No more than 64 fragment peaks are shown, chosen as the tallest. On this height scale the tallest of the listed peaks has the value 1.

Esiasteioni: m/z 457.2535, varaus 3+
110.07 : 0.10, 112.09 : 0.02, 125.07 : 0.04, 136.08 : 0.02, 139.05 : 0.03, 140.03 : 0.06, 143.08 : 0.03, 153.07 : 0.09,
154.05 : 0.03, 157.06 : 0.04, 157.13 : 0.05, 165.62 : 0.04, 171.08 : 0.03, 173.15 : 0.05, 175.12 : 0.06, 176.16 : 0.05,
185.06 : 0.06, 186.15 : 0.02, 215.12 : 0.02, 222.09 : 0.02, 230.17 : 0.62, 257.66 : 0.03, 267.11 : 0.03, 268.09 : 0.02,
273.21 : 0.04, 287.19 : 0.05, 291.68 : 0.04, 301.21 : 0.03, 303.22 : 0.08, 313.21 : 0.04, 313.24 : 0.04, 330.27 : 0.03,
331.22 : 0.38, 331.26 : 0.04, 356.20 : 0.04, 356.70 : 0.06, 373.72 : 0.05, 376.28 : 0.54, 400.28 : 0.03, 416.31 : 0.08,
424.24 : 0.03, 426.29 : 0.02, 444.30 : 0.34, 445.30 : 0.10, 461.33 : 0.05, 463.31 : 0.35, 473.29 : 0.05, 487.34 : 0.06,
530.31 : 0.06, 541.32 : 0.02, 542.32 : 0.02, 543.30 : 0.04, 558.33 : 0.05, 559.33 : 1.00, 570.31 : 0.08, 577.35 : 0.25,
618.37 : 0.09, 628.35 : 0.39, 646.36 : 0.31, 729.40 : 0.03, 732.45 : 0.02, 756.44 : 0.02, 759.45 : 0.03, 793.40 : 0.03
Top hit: (+229.16)-TLDSM(+15.99)NSK(+229.16) (high, 99%)
Modifications: a TMT 6/10/11-plex tag on the N-terminus, oxidation on M5 and a TMT 6/10/11-plex tag on K8
Molecular formula: C51[13C]8H102N12[15N]2O20S
Mass error: +4.5 ppm
Cleavages seen: 7 of 7
Organism: Mus musculus
Measured neutral mass: 1368.739 Da
Order not fixed by the main ion series: none
Annotated peaks: 230.17: cleaved tag, 303.22: a1, 331.22: b1, 376.28: y1, 416.31: a2, 426.29: b2-H2O, 444.30: b2, 445.30: y2-H2O, 463.31: y2, 541.32: b3-H2O, 559.33: b3, 577.35: y3, 618.37: a4, 628.35: b4-H2O, 646.36: b4, 729.40: b5-CH4SO, 793.40: b5

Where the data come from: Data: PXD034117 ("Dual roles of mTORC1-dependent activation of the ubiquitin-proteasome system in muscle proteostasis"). The material is from Mus musculus. Experimental condition: material: skeletal muscle. The digestion used trypsin. Tandem mass spectra were obtained on Q Exactive HF.